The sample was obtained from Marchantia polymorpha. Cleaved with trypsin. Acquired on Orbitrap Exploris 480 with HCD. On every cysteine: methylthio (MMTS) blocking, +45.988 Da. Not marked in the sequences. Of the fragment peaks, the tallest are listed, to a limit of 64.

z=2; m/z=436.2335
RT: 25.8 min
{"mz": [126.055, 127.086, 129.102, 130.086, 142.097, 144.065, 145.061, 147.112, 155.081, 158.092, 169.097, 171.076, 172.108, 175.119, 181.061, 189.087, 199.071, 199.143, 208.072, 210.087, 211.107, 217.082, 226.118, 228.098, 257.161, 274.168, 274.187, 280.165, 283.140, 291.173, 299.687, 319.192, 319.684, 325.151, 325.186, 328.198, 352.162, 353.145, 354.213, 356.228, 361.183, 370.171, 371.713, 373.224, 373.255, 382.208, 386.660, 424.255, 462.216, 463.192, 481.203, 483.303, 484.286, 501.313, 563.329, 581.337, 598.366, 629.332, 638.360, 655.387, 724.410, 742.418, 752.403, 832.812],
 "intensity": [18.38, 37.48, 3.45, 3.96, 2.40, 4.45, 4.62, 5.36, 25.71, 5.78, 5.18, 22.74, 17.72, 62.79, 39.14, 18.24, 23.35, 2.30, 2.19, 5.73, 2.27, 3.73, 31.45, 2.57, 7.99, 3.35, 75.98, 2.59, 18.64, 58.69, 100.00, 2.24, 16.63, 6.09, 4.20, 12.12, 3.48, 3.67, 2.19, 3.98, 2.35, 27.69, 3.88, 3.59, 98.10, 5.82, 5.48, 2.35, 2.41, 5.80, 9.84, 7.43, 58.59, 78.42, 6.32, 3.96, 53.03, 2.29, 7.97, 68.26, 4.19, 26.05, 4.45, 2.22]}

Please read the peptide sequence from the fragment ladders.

The precursor has m/z 436.2335 and charge 2+, which gives a neutral mass of 870.452 Da.

y ions in order from the C-terminus, measured from water plus a proton (19.018):
y1 175.119: +156.101 = R
y2 274.187: +99.068 = V
y3 373.255: +99.068 = V
y4 501.313: +128.058 = Q
y5 598.366: +97.053 = P
y6 655.387: +57.021 = G
y7 742.418: +87.031 = S
Step from the last y ion to MH+: 129.04 = E

For the matched peptide, ESGPQVVR, the calculated mass is 870.456 Da.

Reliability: firm, 99%
Assigned peaks: 175.119 y1; 274.187 y2; 373.255 y3; 501.313 y4; 598.366 y5; 299.687 y5 2+; 655.387 y6; 328.198 y6 2+; 742.418 y7; 371.713 y7 2+; 217.082 b2; 158.092 y1-NH3; 257.161 y2-NH3; 356.228 y3-NH3; 483.303 y4-H2O; 484.286 y4-NH3; 581.337 y5-NH3; 291.173 y5-NH3 2+; 638.360 y6-NH3; 319.684 y6-NH3 2+; 724.410 y7-H2O; 199.071 b2-H2O; 353.145 b4-H2O; 481.203 b5-H2O; 189.087 a2; 127.086 int(GP-CO); 145.061 int(SG); 155.081 int(GP); 199.143 int(VV); 226.118 int(PQ); 283.140 int(GPQ); 325.186 int(PQV); 370.171 int(SGPQ); 382.208 int(GPQV); 424.255 int(PQVV)